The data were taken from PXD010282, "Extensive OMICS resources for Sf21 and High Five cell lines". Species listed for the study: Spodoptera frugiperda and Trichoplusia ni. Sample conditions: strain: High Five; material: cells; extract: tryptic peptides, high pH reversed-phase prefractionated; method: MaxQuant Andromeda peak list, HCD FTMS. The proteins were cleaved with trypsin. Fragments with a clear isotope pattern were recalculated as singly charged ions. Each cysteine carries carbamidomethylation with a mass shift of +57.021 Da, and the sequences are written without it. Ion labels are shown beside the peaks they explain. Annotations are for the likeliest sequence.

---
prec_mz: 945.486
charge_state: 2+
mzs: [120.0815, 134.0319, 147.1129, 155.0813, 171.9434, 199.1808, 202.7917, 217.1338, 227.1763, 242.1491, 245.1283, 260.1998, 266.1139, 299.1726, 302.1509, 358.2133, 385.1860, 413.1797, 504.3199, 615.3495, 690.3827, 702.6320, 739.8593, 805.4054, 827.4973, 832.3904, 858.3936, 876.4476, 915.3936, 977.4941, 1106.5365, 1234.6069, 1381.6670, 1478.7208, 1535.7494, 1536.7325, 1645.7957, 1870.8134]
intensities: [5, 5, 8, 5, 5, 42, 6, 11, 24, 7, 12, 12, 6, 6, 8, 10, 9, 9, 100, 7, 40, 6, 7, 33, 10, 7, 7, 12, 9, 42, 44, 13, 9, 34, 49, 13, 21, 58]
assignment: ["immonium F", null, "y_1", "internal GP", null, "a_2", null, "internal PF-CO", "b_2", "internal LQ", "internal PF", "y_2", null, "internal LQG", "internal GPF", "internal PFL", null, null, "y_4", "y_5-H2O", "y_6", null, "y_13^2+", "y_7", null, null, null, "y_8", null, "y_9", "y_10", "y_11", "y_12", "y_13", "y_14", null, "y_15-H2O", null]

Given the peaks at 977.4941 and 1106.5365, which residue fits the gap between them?
Difference 129.0424, in line with glutamate (E) (residue mass 129.0426).

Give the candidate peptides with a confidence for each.
- ILQGPFQETADGEPFLK (prob. 0.99)

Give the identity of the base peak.
Ion: y_4. m/z: 504.3199. Corresponds to the last 4 residues (PFLK), charge 1+.

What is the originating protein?
Inositol 1,4,5-trisphosphate receptor (LOC113498357, A0A7E5W0L4, Trichoplusia ni), residues 504 to 520.

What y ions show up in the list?
y1, y2, y4, y6, y7, y8, y9, y10, y11, y12, y13 and y14.